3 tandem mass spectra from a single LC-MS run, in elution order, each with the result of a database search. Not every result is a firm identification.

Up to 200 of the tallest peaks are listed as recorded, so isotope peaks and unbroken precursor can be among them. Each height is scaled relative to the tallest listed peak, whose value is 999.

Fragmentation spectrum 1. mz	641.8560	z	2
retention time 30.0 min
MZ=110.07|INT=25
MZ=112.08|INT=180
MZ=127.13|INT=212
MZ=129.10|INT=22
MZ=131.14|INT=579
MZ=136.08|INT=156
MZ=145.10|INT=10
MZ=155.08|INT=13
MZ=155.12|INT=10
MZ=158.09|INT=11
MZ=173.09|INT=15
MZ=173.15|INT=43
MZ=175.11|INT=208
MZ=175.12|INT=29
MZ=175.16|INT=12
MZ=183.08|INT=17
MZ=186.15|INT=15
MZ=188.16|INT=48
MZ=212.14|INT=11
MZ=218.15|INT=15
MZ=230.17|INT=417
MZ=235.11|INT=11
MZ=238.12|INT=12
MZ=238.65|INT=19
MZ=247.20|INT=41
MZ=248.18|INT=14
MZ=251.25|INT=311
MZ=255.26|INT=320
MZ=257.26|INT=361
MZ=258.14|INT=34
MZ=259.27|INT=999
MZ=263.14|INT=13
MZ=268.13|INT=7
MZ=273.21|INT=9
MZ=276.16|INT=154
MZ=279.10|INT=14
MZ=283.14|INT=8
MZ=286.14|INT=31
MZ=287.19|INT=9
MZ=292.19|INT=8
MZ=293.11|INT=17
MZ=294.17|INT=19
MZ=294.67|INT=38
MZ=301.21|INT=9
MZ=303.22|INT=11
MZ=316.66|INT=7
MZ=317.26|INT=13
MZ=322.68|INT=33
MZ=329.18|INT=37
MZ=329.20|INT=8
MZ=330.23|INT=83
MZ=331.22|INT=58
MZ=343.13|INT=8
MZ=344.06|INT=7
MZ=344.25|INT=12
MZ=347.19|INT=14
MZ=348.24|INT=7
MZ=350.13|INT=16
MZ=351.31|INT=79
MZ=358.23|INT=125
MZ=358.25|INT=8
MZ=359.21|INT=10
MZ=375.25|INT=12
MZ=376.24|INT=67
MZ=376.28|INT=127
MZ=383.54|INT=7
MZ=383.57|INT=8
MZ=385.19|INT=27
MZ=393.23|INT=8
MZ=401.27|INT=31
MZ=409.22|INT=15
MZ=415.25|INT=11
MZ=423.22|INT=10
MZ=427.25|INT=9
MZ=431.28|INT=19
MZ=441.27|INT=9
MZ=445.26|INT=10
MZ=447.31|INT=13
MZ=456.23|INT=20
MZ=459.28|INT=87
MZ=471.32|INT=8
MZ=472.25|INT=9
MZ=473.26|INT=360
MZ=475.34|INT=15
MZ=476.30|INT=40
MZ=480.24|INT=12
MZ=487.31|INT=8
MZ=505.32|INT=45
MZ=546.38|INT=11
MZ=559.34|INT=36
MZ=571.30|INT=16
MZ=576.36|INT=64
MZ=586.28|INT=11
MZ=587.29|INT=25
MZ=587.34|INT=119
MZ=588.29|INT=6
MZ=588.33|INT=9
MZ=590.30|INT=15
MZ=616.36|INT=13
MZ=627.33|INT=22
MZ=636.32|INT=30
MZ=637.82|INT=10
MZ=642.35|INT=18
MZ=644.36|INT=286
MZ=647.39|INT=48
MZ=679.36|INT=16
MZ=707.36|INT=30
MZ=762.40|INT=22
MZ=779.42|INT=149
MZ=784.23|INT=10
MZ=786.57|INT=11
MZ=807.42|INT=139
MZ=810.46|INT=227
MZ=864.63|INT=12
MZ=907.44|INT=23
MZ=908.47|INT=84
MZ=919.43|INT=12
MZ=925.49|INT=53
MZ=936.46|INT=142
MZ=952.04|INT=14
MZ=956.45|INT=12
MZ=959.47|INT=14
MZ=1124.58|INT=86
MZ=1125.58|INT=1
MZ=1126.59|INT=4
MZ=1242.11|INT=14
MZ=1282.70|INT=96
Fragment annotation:
m/z 376.28: y(1) +K[TMT6plex]
m/z 505.32: y(2) +E
m/z 576.36: y(3) +A
m/z 647.39: y(4) +A
m/z 810.46: y(5) +Y
m/z 925.49: y(6) +N[Deamidated]
m/z 358.23: b(1) +[TMT6plex]-Q
m/z 473.26: b(2) +N[Deamidated]
m/z 636.32: b(3) +Y
m/z 707.36: b(4) +A
m/z 907.44: b(6) +AE
m/z 487.31: y(2)-H2O
m/z 456.23: b(2)-NH3
m/z 330.23: a(1)
m/z 445.26: a(2)
m/z 679.36: a(4)
m/z 1282.70: parent
m/z 350.13: internal N[Deamidated]YA
m/z 136.08: immonium Y
m/z 230.17: whole tag
m/z 127.13: reporter ion
m/z 131.14: reporter ion
Candidate: [TMT6plex]-QN[Deamidated]YAAEK[TMT6plex]
Estimated probability: 99%
Elemental formula: C51[13C]8H93N11[15N]2O18; Source protein: Late embryogenesis abundant protein ECP63-like domain-containing protein (KIW84_031478, A0A9D4XRX4); Measured neutral mass: 1281.697 Da

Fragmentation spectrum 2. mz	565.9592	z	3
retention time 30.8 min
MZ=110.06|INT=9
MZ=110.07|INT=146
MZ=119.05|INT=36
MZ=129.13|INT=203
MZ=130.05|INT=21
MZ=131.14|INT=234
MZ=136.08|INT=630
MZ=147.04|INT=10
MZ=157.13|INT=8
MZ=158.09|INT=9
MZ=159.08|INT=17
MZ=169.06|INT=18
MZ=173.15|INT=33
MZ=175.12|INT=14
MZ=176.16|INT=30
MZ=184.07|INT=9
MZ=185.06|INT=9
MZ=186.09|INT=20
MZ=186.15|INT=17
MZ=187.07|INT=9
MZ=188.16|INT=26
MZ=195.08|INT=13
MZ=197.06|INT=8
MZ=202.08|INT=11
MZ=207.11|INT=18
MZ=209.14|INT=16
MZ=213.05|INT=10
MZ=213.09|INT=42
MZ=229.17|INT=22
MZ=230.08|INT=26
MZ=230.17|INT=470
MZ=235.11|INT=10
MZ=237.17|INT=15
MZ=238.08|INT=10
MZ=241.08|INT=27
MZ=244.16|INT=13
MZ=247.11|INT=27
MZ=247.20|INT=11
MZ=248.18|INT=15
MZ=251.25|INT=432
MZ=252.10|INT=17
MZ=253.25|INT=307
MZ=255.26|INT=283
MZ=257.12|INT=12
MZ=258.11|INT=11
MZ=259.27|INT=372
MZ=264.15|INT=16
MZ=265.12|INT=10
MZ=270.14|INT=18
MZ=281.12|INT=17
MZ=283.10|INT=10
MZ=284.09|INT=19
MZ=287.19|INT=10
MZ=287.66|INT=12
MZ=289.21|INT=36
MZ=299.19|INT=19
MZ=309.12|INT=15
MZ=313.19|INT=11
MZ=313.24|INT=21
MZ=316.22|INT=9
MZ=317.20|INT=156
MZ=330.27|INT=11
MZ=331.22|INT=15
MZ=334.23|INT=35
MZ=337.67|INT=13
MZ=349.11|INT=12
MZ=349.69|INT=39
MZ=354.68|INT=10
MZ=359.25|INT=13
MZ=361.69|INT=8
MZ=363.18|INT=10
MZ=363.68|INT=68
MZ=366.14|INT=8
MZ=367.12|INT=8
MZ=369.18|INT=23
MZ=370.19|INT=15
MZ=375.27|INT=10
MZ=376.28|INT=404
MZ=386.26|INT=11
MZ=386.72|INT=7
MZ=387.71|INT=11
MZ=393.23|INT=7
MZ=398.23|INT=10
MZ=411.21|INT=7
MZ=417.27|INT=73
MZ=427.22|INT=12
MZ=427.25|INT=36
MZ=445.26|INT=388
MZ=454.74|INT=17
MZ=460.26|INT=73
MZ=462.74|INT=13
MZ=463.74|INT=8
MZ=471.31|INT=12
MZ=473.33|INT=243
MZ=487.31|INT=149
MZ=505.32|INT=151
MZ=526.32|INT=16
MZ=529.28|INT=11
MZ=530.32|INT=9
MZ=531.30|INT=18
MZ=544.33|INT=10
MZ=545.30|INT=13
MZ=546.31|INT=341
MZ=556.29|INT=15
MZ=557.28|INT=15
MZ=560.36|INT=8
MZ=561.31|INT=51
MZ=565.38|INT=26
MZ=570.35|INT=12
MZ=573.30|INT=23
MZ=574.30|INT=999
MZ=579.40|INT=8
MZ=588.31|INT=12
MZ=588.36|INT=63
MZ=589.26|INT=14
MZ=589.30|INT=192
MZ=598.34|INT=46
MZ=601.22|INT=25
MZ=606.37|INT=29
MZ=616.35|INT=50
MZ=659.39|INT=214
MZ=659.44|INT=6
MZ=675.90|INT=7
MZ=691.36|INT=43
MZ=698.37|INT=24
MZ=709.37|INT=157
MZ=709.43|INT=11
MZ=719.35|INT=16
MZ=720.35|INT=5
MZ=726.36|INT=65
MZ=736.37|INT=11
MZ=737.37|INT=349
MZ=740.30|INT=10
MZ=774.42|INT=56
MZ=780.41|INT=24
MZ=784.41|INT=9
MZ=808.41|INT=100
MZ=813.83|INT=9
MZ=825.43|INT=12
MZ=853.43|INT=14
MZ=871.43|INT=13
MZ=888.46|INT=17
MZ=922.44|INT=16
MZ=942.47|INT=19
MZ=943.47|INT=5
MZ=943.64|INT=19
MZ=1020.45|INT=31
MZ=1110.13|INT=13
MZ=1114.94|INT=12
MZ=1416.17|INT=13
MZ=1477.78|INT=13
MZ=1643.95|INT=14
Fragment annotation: -
Candidate: unidentified
Measured neutral mass: 1694.856 Da

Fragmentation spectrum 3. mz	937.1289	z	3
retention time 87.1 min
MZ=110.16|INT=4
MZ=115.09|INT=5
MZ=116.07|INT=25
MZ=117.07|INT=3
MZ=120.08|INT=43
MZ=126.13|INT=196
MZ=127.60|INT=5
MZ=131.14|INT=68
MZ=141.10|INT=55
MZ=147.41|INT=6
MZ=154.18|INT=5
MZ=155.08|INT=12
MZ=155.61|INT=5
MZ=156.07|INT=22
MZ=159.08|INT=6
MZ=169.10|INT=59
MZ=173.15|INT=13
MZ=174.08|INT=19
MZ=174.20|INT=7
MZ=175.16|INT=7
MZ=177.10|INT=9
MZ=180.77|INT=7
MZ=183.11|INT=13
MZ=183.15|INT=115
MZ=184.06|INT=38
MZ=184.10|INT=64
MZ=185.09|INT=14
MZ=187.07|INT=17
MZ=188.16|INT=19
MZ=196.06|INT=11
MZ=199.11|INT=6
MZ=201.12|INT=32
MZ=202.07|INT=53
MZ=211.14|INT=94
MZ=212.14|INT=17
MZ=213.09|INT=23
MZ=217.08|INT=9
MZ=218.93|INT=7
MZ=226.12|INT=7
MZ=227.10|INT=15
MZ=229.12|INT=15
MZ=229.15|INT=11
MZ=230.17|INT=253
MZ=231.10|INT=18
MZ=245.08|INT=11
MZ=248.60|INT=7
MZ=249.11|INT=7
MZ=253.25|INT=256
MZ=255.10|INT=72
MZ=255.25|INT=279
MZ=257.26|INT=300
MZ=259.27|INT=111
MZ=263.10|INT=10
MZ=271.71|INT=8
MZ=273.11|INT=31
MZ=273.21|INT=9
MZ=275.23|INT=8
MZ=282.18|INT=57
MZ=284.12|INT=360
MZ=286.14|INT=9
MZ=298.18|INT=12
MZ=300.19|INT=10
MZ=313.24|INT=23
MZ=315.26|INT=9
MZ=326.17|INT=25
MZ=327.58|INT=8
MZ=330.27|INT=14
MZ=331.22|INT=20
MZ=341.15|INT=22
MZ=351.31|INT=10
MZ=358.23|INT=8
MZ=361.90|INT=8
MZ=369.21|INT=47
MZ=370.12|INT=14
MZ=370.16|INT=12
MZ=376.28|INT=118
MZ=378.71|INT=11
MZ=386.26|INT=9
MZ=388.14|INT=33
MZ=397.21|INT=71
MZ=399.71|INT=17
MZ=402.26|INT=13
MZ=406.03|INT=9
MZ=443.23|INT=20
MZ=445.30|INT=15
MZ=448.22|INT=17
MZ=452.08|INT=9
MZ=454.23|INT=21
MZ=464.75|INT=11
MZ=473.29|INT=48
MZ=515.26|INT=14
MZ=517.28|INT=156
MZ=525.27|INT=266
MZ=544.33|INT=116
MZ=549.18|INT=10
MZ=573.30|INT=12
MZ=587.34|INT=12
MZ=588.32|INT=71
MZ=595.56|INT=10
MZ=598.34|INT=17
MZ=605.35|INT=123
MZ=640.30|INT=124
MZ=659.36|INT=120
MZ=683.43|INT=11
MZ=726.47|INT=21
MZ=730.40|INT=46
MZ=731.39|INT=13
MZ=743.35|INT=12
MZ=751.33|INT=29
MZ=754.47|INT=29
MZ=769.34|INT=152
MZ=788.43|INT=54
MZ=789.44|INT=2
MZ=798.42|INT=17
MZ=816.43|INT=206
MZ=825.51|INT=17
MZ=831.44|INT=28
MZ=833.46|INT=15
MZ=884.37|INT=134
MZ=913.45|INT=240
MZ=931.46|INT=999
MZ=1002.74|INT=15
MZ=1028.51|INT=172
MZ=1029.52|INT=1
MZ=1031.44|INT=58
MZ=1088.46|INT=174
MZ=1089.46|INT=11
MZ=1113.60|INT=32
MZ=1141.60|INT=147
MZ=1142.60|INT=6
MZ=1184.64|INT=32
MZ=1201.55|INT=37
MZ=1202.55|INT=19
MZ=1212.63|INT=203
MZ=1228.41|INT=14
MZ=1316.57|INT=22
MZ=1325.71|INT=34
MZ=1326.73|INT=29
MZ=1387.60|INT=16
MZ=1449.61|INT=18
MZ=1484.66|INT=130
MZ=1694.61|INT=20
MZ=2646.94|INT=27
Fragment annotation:
m/z 376.28: y(1) +K[+229.1629]
m/z 525.27: y(2) +C[+45.9877]
m/z 640.30: y(3) +D
m/z 769.34: y(4) +E
m/z 884.37: y(5) +D
m/z 1031.44: y(6) +F
m/z 1088.46: y(7) +G
m/z 1201.55: y(8) +L
m/z 1316.57: y(9) +D
m/z 1387.60: y(10) +A
m/z 1484.66: y(11) +P
m/z 331.22: b(1) +[+229.1629]-T
m/z 402.26: b(2) +A
m/z 517.28: b(3) +D
m/z 588.32: b(4) +A
m/z 816.43: b(5) +K[+100.0160]
m/z 931.46: b(6) +D
m/z 1028.51: b(7) +P
m/z 1141.60: b(8) +L
m/z 1212.63: b(9) +A
m/z 1325.71: b(10) +I
m/z 751.33: y(4)-H2O
m/z 798.42: b(5)-H2O
m/z 399.71: b(5)-H2O(2+)
m/z 913.45: b(6)-H2O
m/z 788.43: a(5)
m/z 1113.60: a(8)
m/z 1184.64: a(9)
m/z 141.10: internal PA-CO
m/z 159.08: internal AD-CO
m/z 169.10: internal PA
m/z 183.15: internal PL-CO
m/z 185.09: internal DP-CO
m/z 187.07: internal AD
m/z 201.12: internal DL-CO
m/z 211.14: internal PL
m/z 213.09: internal DP
m/z 217.08: internal DE-CO
m/z 229.12: internal DL
m/z 245.08: internal DE
m/z 263.10: internal FD
m/z 282.18: internal PLA
m/z 284.12: internal PAD
m/z 286.14: internal DLG
m/z 326.17: internal DPL
m/z 397.21: internal DPLA
m/z 454.23: internal PADLG
m/z 120.08: immonium F
m/z 230.17: whole tag
m/z 126.13: reporter ion
m/z 131.14: reporter ion
m/z 789.44: a(5) 13C
m/z 1029.52: b(7) 13C
m/z 1089.46: y(7) 13C
m/z 1142.60: b(8) 13C
m/z 1202.55: y(8) 13C
m/z 1326.73: b(10) 13C
Candidate: [+229.1629]-TADAK[+100.0160]DPLAIPADLGFDEDC[+45.9877]K[+229.1629]
Estimated probability: 40%
Measured neutral mass: 2808.365 Da

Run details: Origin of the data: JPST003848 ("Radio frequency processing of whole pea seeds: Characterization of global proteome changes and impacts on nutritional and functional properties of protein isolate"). Species: Lathyrus oleraceus subsp. oleraceus. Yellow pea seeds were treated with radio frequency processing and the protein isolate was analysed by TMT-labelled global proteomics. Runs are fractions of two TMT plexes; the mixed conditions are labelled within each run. Conditions of this sample: material: seed protein isolate. Protease for the digest: trypsin. The mass spectrometer was Q Exactive.